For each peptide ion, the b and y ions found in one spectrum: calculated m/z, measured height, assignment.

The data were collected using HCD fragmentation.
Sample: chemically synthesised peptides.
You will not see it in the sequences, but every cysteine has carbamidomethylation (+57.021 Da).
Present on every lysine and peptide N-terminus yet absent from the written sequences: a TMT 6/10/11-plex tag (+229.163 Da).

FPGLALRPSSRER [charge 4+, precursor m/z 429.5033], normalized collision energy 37
m_z:175.1190 y:36 assignment:y1; m_z:230.6350 y:1 assignment:y3++; m_z:274.1510 y:2 assignment:y4++; m_z:304.1616 y:6 assignment:y2; m_z:317.6670 y:1 assignment:y5++
m_z:334.1931 y:2 assignment:y8+++; m_z:357.8721 y:4 assignment:y9+++; m_z:366.1934 y:32 assignment:y6++; m_z:377.2386 y:87 assignment:b1; m_z:395.5668 y:3 assignment:y10+++
m_z:414.5739 y:2 assignment:y11+++; m_z:444.2439 y:1 assignment:y7++; m_z:446.9249 y:47 assignment:y12+++; m_z:471.2839 y:6 assignment:b11+++; m_z:474.2914 y:6 assignment:b2
m_z:500.7859 y:5 assignment:y8++; m_z:514.2981 y:3 assignment:b12+++; m_z:531.3129 y:100 assignment:b3; m_z:536.3045 y:13 assignment:y9++; m_z:592.8466 y:8 assignment:y10++
m_z:621.3573 y:23 assignment:y11++; m_z:628.3716 y:1 assignment:b10++; m_z:634.3267 y:1 assignment:y5; m_z:644.3969 y:19 assignment:b4; m_z:669.8837 y:25 assignment:y12++
m_z:715.4340 y:5 assignment:b5; m_z:731.3795 y:9 assignment:y6

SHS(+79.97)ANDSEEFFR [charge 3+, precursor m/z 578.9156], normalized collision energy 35
m_z:175.1190 y:100 assignment:y1; m_z:227.6342 y:32 assignment:b2++; m_z:311.1334 y:36 assignment:b3++; m_z:317.2022 y:18 assignment:b1; m_z:322.1874 y:31 assignment:y2
m_z:346.6519 y:6 assignment:b4++; m_z:454.2611 y:56 assignment:b2; m_z:461.1869 y:19 assignment:b6++; m_z:469.2558 y:77 assignment:y3; m_z:504.7029 y:6 assignment:b7++
m_z:569.2242 y:5 assignment:b8++; m_z:598.2984 y:95 assignment:y4; m_z:727.3409 y:60 assignment:y5; m_z:814.3730 y:92 assignment:y6; m_z:929.4000 y:50 assignment:y7
m_z:1043.4429 y:36 assignment:y8

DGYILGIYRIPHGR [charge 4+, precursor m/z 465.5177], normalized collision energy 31
m_z:175.1190 y:4 assignment:y1; m_z:232.1404 y:2 assignment:y2; m_z:337.8664 y:2 assignment:y8+++; m_z:345.1971 y:2 assignment:b1; m_z:356.8736 y:2 assignment:y9+++
m_z:369.1993 y:1 assignment:y3; m_z:394.5682 y:3 assignment:y10+++; m_z:402.2186 y:11 assignment:b2; m_z:449.7539 y:13 assignment:y7++; m_z:466.2521 y:9 assignment:y4
m_z:506.2960 y:9 assignment:y8++; m_z:534.8067 y:100 assignment:y9++; m_z:565.2819 y:63 assignment:b3; m_z:579.3362 y:4 assignment:y5; m_z:591.3488 y:60 assignment:y10++
m_z:640.8636 y:2 assignment:b9++; m_z:647.8907 y:3 assignment:y11++; m_z:678.3660 y:36 assignment:b4; m_z:791.4501 y:2 assignment:b5; m_z:848.4716 y:2 assignment:b6

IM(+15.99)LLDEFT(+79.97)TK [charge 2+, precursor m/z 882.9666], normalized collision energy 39
m_z:343.2543 y:100 assignment:b1; m_z:376.2757 y:62 assignment:y1; m_z:477.3234 y:82 assignment:y2; m_z:490.2897 y:24 assignment:b2; m_z:603.3737 y:18 assignment:b3
m_z:716.4578 y:13 assignment:b4; m_z:831.4847 y:20 assignment:b5; m_z:960.5273 y:12 assignment:b6

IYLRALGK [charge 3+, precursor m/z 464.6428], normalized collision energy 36
m_z:273.6943 y:3 assignment:y3++; m_z:343.2543 y:20 assignment:b1; m_z:376.2757 y:11 assignment:y1; m_z:387.2634 y:3 assignment:y5++; m_z:388.2550 y:26 assignment:b4++
m_z:423.7736 y:4 assignment:b5++; m_z:433.2972 y:74 assignment:y2; m_z:443.8054 y:4 assignment:y6++; m_z:480.3156 y:2 assignment:b6++; m_z:506.3176 y:38 assignment:b2
m_z:508.8264 y:2 assignment:b7++; m_z:525.3371 y:20 assignment:y7++; m_z:546.3813 y:28 assignment:y3; m_z:617.4184 y:77 assignment:y4; m_z:619.4017 y:100 assignment:b3
m_z:773.5195 y:3 assignment:y5

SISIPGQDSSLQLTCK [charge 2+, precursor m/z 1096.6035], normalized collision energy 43
m_z:317.2022 y:49 assignment:b1; m_z:376.2757 y:13 assignment:y1; m_z:430.2863 y:45 assignment:b2; m_z:517.3184 y:100 assignment:b3; m_z:536.3064 y:17 assignment:y2
m_z:630.4024 y:20 assignment:b4; m_z:637.3541 y:18 assignment:y3; m_z:750.4381 y:13 assignment:y4; m_z:878.4967 y:7 assignment:y5; m_z:991.5807 y:4 assignment:y6
m_z:1078.6128 y:3 assignment:y7; m_z:1165.6448 y:4 assignment:y8; m_z:1562.8046 y:3 assignment:y12

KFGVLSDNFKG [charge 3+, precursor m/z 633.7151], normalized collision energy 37
m_z:294.2177 y:24 assignment:b1++; m_z:367.7519 y:19 assignment:b2++; m_z:396.2626 y:97 assignment:b3++; m_z:433.2972 y:57 assignment:y2; m_z:445.7968 y:100 assignment:b4++
m_z:502.3389 y:48 assignment:b5++; m_z:545.8549 y:18 assignment:b6++; m_z:580.3656 y:32 assignment:y3; m_z:587.4281 y:20 assignment:b1; m_z:603.3683 y:68 assignment:b7++
m_z:660.3898 y:32 assignment:b8++; m_z:694.4086 y:49 assignment:y4; m_z:733.9240 y:8 assignment:b9++; m_z:791.5180 y:12 assignment:b3; m_z:809.4355 y:18 assignment:y5
m_z:890.5864 y:13 assignment:b4; m_z:896.4675 y:36 assignment:y6; m_z:1003.6705 y:6 assignment:b5; m_z:1009.5516 y:19 assignment:y7; m_z:1108.6200 y:5 assignment:y8
m_z:1165.6415 y:6 assignment:y9; m_z:1205.7294 y:8 assignment:b7; m_z:1312.7098 y:6 assignment:y10; m_z:1319.7723 y:4 assignment:b8; m_z:1466.8408 y:2 assignment:b9

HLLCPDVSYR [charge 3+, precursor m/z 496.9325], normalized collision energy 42
m_z:175.1190 y:19 assignment:y1; m_z:184.1182 y:5 assignment:b1++; m_z:240.6602 y:4 assignment:b2++; m_z:297.2023 y:2 assignment:b3++; m_z:338.1823 y:5 assignment:y2
m_z:367.2291 y:100 assignment:b1; m_z:368.6848 y:3 assignment:y6++; m_z:425.2143 y:12 assignment:y3; m_z:480.3132 y:75 assignment:b2; m_z:524.2827 y:43 assignment:y4
m_z:593.3973 y:21 assignment:b3; m_z:639.3097 y:18 assignment:y5; m_z:736.3624 y:28 assignment:y6; m_z:753.4279 y:2 assignment:b4; m_z:896.3931 y:2 assignment:y7

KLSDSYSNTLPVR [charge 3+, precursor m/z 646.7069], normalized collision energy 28
m_z:175.1190 y:31 assignment:y1; m_z:294.2177 y:8 assignment:b1++; m_z:350.7597 y:8 assignment:b2++; m_z:371.2401 y:15 assignment:y3; m_z:394.2757 y:8 assignment:b3++
m_z:451.7892 y:100 assignment:b4++; m_z:495.3052 y:8 assignment:b5++; m_z:576.8369 y:15 assignment:b6++; m_z:620.3529 y:8 assignment:b7++; m_z:677.3744 y:8 assignment:b8++
m_z:727.8982 y:15 assignment:b9++; m_z:784.4402 y:15 assignment:b10++; m_z:1036.5422 y:15 assignment:y9

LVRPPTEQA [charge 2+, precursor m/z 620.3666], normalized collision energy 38
m_z:218.1135 y:17 assignment:y2; m_z:343.2543 y:54 assignment:b1; m_z:347.1561 y:3 assignment:y3; m_z:348.2419 y:3 assignment:b4++; m_z:396.7683 y:6 assignment:b5++
m_z:442.3227 y:37 assignment:b2; m_z:447.2921 y:11 assignment:b6++; m_z:511.8134 y:100 assignment:b7++; m_z:545.2566 y:9 assignment:y5; m_z:575.8427 y:54 assignment:b8++
m_z:598.4238 y:13 assignment:b3; m_z:642.3093 y:90 assignment:y6; m_z:798.4105 y:13 assignment:y7; m_z:897.4789 y:40 assignment:y8; m_z:1022.6196 y:9 assignment:b7

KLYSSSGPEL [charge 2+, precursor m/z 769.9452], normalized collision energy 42
m_z:132.1019 y:6 assignment:y1; m_z:261.1445 y:5 assignment:y2; m_z:358.1973 y:44 assignment:y3; m_z:415.2187 y:7 assignment:y4; m_z:502.2508 y:2 assignment:y5
m_z:519.3234 y:61 assignment:b5++; m_z:562.8394 y:74 assignment:b6++; m_z:587.4281 y:75 assignment:b1; m_z:591.3502 y:100 assignment:b7++; m_z:639.8765 y:11 assignment:b8++
m_z:700.5121 y:32 assignment:b2; m_z:704.3978 y:18 assignment:b9++; m_z:863.5755 y:24 assignment:b3; m_z:950.6075 y:18 assignment:b4; m_z:1037.6395 y:16 assignment:b5
m_z:1124.6716 y:17 assignment:b6; m_z:1181.6930 y:22 assignment:b7

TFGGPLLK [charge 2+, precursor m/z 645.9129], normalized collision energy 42
m_z:331.2179 y:79 assignment:b1; m_z:350.2520 y:1 assignment:y4++; m_z:376.2757 y:100 assignment:y1; m_z:478.2863 y:29 assignment:b2; m_z:489.3598 y:56 assignment:y2
m_z:535.3077 y:33 assignment:b3; m_z:592.3292 y:55 assignment:b4; m_z:602.4438 y:7 assignment:y3; m_z:689.3820 y:11 assignment:b5; m_z:699.4966 y:37 assignment:y4
m_z:756.5181 y:23 assignment:y5; m_z:802.4661 y:40 assignment:b6; m_z:813.5396 y:31 assignment:y6; m_z:915.5501 y:20 assignment:b7; m_z:960.6080 y:27 assignment:y7